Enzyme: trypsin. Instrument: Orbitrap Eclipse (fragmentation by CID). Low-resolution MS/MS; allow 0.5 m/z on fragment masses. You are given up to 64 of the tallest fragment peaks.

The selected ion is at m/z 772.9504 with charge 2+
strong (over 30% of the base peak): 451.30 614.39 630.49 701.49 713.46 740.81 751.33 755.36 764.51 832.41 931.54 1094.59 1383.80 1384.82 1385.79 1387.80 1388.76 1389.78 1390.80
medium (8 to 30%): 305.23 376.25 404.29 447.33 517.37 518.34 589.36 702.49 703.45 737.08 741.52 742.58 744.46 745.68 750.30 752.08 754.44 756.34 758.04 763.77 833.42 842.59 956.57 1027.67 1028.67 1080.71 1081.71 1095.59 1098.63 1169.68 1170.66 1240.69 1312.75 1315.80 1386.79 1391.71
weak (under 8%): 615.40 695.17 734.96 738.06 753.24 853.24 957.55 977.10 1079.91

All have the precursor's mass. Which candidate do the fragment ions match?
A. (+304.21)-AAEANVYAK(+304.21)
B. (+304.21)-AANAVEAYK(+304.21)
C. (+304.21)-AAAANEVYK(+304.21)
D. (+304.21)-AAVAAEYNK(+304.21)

(+304.21)-AAAANEVYK(+304.21), candidate C.

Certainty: almost certain
Fragment ions: 376.25: b1 | 447.33: b2 | 451.30: y1 | 518.34: b3 | 589.36: b4 | 614.39: y2 | 615.40: y2 isotope | 703.45: b5 | 713.46: y3 | 763.77: prec-H2O++ | 832.41: b6 | 833.42: b6 isotope | 842.59: y4 | 931.54: b7 | 956.57: y5 | 957.55: y5 isotope | 1027.67: y6 | 1028.67: y6 isotope | 1094.59: b8 | 1095.59: b8 isotope | 1098.63: y7 | 1169.68: y8 | 1170.66: y8 isotope